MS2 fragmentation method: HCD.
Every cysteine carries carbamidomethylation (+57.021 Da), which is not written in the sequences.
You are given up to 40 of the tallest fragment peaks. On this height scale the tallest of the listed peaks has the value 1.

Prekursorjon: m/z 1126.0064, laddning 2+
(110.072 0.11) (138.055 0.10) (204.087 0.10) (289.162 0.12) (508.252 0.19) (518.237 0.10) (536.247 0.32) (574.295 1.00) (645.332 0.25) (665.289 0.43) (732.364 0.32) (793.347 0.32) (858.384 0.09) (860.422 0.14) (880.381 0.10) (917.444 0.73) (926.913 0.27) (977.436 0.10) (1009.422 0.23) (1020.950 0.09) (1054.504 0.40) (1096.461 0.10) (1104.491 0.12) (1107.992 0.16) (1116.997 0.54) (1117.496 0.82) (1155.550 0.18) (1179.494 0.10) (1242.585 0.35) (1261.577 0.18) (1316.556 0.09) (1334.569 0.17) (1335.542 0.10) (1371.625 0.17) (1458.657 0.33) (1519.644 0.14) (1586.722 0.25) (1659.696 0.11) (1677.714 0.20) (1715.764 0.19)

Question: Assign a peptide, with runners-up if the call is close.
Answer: [Gln->pyro-Glu]-QVSTHEQSESTHGQSAPSTGGR
Probability: 99%
Next best: none close

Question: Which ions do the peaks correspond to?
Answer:
- 110.072: immonium H
- 289.162: y3
- 508.252: a5
- 518.237: b5-18
- 536.247: b5
- 574.295: y6
- 645.332: y7
- 665.289: b6
- 732.364: y8
- 793.347: b7
- 858.384: y17^2+
- 860.422: y9
- 880.381: b8
- 917.444: y10
- 926.913: y18^2+
- 977.436: y19^2+
- 1009.422: b9
- 1020.950: y20^2+
- 1054.504: y11
- 1096.461: b10
- 1116.997: p-18^2+
- 1117.496: p-17^2+
- 1155.550: y12
- 1179.494: b11-18
- 1242.585: y13
- 1316.556: b12-18
- 1334.569: b12
- 1371.625: y14
- 1458.657: y15
- 1519.644: b14
- 1586.722: y16
- 1659.696: b16-18
- 1677.714: b16
- 1715.764: y17

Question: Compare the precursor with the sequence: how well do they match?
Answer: m/z (calc) = 1126.0021; error = +3.8 ppm.